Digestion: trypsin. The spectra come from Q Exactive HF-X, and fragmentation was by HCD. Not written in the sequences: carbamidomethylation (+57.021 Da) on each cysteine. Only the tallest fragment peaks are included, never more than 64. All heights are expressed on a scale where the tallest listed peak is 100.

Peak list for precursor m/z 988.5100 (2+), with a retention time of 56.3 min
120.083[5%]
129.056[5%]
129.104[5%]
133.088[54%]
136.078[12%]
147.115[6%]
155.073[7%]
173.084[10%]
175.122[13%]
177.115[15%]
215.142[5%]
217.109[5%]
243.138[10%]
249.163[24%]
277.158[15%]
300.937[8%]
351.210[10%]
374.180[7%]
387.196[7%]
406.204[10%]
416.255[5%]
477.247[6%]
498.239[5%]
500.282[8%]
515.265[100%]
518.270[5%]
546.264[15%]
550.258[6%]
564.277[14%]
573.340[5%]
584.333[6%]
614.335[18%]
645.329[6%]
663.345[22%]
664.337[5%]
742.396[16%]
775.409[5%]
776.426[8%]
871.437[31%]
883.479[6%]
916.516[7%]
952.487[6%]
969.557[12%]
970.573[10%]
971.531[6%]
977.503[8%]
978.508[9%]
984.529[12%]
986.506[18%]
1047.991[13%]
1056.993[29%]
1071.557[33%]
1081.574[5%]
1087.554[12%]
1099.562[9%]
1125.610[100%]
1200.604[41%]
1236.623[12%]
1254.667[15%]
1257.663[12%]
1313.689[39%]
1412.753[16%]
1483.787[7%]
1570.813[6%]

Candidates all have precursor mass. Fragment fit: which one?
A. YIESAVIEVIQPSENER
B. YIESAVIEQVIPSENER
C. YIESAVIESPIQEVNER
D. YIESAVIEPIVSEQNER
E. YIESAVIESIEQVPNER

Choose E, YIESAVIESIEQVPNER. Counting the matched b and y ions gives 13 for A, 13 for B, 14 for C, 14 for D and 16 for E.

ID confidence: very likely
Ions assigned: 515.265 y4+ | 1200.604 y10+ | 1313.689 y11+ | 1071.557 y9+ | 871.437 y7+ | 249.163 a2+ | 663.345 b6+ | 614.335 y5+ | 1412.753 y12+ | 742.396 y6+ | 546.264 b5-H2O+ | 277.158 b2+ | 564.277 b5+ | 175.122 y1+ | 136.078 imm Y | 984.529 y8+ | 406.204 b3+ | 243.138 internal IE | 776.426 b7+ | 1483.787 y13+ | 387.196 internal ESAV | 645.329 b6-H2O+ | 215.142 internal IE-CO | 498.239 y4-NH3+
Another precursor seems to contribute: AIFASDLGLTPSNDGEVIR/2 at m/z 988.03, with 573.340 y5+ | 775.409 b8+ | 986.506 y9+ | 1087.554 y10+ | 1257.663 y12+